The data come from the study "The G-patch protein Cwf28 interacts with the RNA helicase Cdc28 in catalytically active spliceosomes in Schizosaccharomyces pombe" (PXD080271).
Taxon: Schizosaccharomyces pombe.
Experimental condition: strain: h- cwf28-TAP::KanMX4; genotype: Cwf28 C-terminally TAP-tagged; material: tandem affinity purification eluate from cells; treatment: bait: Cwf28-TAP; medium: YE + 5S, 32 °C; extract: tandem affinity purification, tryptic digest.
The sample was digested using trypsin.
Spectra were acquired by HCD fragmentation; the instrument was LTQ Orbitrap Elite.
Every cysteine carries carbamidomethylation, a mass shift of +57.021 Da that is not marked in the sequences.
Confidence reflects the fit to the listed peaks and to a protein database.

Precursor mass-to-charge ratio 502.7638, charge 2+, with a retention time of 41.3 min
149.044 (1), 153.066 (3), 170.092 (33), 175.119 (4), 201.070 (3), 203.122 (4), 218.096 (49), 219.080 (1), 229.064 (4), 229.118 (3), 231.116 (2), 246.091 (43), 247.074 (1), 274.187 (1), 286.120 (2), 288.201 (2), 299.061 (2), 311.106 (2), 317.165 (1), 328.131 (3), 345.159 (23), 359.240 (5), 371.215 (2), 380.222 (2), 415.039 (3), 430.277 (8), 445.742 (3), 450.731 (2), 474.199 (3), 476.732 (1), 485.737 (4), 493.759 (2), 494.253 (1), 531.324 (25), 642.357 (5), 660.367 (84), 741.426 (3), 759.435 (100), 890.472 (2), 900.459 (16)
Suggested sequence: NMVETAAIR - 0.99
Mods: none; Elemental formula: C41H73N13O14S; Calculated monoisotopic mass: 1003.5121 Da; Intensity explained: 84%; Bonds covered: 8 of 8; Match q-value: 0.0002
Marked peaks:
y1 175.12
y2 288.20
y3 359.24
y4 430.28
y5 531.32
y6 660.37
y7 759.44
y7^2+ 380.22
y8 890.47
y8^2+ 445.74
b2 246.09
b3 345.16
b4 474.20
y6-18 642.36
y7-18 741.43
y7-18^2+ 371.22
b2-17 229.06
b3-17 328.13
a2 218.10
a3 317.17
p-18^2+ 493.76
p-17^2+ 494.25
int(MV-28) 203.12
int(VE) 229.12
int(MV) 231.12